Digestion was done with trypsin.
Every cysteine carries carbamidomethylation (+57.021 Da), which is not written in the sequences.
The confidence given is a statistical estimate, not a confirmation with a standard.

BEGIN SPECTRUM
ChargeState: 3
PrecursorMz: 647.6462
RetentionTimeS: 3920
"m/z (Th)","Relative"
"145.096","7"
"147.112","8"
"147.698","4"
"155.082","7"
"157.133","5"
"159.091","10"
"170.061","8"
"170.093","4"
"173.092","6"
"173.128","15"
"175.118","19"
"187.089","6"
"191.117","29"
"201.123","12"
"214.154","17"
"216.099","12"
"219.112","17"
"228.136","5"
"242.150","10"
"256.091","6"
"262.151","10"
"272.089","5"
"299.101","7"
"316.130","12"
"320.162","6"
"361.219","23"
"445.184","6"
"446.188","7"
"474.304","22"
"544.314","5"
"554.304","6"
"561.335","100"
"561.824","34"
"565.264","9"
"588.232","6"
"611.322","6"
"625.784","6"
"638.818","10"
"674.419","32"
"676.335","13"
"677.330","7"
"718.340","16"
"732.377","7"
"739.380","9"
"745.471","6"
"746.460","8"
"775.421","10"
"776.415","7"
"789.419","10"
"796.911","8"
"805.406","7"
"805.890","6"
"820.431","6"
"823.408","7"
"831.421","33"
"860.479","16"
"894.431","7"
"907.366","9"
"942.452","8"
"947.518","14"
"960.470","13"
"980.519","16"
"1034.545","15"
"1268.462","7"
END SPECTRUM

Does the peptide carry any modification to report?
No, there is none to report.

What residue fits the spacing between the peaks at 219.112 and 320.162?
Observed difference: 101.050. Matching residue: threonine (T). Residue mass: 101.048.

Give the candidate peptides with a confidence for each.
AFTSGEANESSDAISLVSR (99%)

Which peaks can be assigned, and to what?
int IS-CO = 173.13, y_1 = 175.12, a_2 = 191.12, int IS = 201.12, b_2 = 219.11, y_2 = 262.15, b_3 = 320.16, y_3 = 361.22, y_4 = 474.30, y_5-NH3 = 544.31, y_5 = 561.34, y_6 = 674.42, y_8 = 860.48, b_9 = 907.37, y_9 = 947.52, y_10 = 1034.55

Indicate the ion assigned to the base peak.
The annotation at m/z 561.335 is y_5, which stands for the last 5 residues (SLVSR), charge 1+.

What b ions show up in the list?
b2, b3 and b9.

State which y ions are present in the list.
y1, y2, y3, y4, y5, y6, y8, y9 and y10.

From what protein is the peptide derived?
Paired amphipathic helix protein Sin3-like 2 (SNL2, Q9LFQ3), residues 759 to 777 (not unique: other genes encoding it, 4).